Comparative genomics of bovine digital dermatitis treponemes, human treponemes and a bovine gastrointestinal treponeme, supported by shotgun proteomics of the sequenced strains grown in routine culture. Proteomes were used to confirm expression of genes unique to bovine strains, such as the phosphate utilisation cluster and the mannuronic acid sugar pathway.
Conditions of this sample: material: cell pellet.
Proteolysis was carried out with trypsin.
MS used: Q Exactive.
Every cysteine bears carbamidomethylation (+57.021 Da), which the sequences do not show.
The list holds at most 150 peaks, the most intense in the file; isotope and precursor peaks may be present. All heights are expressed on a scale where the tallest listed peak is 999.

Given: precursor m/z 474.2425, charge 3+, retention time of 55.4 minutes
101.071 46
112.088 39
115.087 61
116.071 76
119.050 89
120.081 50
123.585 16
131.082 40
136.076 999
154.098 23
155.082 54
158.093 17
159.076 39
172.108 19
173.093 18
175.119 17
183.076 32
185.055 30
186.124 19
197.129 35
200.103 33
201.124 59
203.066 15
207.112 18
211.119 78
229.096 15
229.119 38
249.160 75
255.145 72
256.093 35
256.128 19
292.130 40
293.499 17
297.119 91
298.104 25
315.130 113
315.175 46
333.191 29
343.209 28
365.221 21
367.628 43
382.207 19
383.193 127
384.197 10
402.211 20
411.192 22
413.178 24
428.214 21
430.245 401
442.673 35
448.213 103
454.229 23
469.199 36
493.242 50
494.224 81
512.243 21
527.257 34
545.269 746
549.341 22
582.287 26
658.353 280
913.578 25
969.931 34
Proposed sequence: QADITAYIDSARP
Assignment confidence: secure
Mods: none
Chemical formula: C61H97N17O22
Calculated monoisotopic mass: 1419.6994 Da
Precursor error: +4.4 ppm
Backbone bonds with an ion: 8 of 12
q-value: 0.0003
Observed mass: 1419.706 Da
Residues the ladder does not order: Q1-A2, T5-Y7, A11-R12
Fragment assignments:
101.071: a1
112.088: immonium R-NH3
116.071: y1
131.082: int(SA-CO)
136.076: immonium Y
155.082: int(TA-H2O)
159.076: int(SA)
172.108: y3++
173.093: int(TA)
183.076: b2-NH3
185.055: int(DS-H2O)
200.103: b2
201.124: int(DI-CO)
203.066: int(DS)
207.112: y4-NH3++
229.119: int(DI)
255.145: y2-NH3
297.119: b3-H2O
298.104: b3-NH3
315.130: b3
315.175: int(SAR)
343.209: y3
402.211: y7-H2O++
411.192: b4-NH3
428.214: b4
430.245: y4
527.257: y5-H2O
545.269: y5
582.287: b6-H2O
658.353: y6